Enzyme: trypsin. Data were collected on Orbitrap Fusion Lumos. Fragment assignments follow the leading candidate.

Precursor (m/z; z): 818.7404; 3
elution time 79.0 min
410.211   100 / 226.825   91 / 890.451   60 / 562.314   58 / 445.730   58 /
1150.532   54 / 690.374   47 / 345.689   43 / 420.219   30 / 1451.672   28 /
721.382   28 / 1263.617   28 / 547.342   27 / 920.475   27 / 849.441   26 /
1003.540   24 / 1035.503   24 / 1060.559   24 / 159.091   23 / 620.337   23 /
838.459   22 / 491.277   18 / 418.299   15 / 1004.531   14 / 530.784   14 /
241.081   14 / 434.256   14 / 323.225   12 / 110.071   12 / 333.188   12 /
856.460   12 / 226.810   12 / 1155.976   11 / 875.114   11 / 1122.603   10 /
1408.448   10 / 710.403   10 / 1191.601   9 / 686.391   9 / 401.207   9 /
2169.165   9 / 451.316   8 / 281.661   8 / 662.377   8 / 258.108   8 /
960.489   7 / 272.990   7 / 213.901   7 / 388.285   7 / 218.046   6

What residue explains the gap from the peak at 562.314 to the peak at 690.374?
The gap comes to 128.060. The residue that fits is glutamine (Q), residue mass 128.059.

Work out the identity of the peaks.
258.108 (int QE) | 333.188 (y3) | 420.219 (y4) | 434.256 (b1) | 491.277 (b2) | 562.314 (b3) | 620.337 (y6) | 662.377 (a4) | 690.374 (b4) | 721.382 (y7) | 849.441 (y8) | 890.451 (b6) | 920.475 (y9) | 1003.540 (b7) | 1035.503 (y10) | 1060.559 (b8) | 1150.532 (y11) | 1191.601 (b9) | 1263.617 (y12) | 1451.672 (y14)

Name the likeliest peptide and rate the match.
(tmtpro)-EGAQEALGMLDN(deam)AQTSISGTR
Confidence: 0.99

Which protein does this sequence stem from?
Flagellin (fliC5, Q6H8R3), residues 185 to 205.